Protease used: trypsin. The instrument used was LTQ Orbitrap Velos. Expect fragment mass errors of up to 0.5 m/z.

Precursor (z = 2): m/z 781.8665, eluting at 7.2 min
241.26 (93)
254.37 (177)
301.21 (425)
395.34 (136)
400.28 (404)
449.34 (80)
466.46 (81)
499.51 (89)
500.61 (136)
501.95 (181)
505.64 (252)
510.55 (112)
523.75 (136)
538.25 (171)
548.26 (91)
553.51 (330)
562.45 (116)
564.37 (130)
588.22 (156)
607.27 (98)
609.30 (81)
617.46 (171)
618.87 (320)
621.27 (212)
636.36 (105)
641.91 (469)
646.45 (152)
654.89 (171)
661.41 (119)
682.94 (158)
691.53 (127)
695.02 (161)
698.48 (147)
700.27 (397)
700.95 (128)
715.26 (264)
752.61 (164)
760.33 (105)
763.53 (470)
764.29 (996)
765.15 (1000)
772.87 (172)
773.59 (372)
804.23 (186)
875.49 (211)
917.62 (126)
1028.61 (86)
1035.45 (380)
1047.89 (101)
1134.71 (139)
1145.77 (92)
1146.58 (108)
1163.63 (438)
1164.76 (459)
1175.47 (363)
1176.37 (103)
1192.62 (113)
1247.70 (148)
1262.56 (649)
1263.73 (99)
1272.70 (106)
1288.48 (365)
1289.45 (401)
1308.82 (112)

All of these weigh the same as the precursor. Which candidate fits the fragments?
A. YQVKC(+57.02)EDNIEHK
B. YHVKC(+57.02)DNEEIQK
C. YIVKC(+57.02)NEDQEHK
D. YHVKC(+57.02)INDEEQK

The peptide is YHVKC(+57.02)DNEEIQK (B). Ion matches (b and y): 2 for A, 14 for B, 1 for C and 8 for D.

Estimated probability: 99%
Marked peaks: 646.45 [y5]; 760.33 [y6]; 875.49 [y7]; 1035.45 [y8]; 1163.63 [y9]; 1262.56 [y10]; 301.21 [b2]; 400.28 [b3]; 523.75 [b8²⁺]; 1175.47 [b9]; 1288.48 [b10]; 1146.58 [y9-NH3]; 772.87 [parent-H2O²⁺]; 1176.37 [b9 isotope]; 1263.73 [y10 isotope]